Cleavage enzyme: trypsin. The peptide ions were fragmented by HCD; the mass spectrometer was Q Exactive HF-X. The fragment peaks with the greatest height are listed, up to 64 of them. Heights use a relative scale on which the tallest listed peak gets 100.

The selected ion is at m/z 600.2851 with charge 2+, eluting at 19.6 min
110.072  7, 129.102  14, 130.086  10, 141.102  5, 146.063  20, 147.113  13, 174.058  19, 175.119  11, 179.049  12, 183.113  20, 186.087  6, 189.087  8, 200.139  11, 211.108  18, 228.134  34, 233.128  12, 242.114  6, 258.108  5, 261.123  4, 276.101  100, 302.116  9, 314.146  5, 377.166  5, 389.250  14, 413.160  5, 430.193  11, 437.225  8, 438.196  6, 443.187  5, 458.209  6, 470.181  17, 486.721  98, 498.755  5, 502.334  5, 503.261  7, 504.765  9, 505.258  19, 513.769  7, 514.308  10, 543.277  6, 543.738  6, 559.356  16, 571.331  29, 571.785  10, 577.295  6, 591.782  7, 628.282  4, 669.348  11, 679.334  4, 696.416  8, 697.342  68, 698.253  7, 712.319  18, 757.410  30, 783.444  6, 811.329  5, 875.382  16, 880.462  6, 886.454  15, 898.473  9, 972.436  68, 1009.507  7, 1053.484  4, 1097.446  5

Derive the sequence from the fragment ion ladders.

The neutral mass of the precursor (m/z 600.2851, 2+) is 1198.556 Da.

y series (read from the C-terminus; start 19.018, water plus a proton):
y1 179.049: +160.031 = C(+57.02)
y2 276.101: +97.052 = P
y3 413.160: +137.059 = H
y4 470.181: +57.021 = G
y 712.319: +242.138 = a gap that may be E + L/I, or K + N (this step gives no order)
y 875.382: +163.063 = Y
y 972.436: +97.054 = P
Step from the last y ion to MH+: 227.13 = a gap that may be A + R, or L/I + N, or Q + V (this step gives no order)

Partial sequence: (227.13 Da)PY(242.138 Da)GHPC[Carbamidomethyl].

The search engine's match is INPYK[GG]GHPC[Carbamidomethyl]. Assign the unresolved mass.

Gap 227.13 -> IN (227.127)
Gap 242.138 -> K[GG] (242.138)
Total: 1198.555 Da calculated, 1198.556 Da from the precursor.

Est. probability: 99%
Peaks accounted for:
110.07  immonium H
179.05  y1
200.14  a2
211.11  b2-17
228.13  b2
233.13  int(PY-28)
261.12  int(PY)
276.10  y2
413.16  y3
437.23  int(K[GG]GH)
438.20  y6(2+)
470.18  y4
486.72  y7(2+)
503.26  int(PYK[GG])
543.74  y8(2+)
697.34  int(PYK[GG]GH)
712.32  y5
875.38  y6
972.44  y7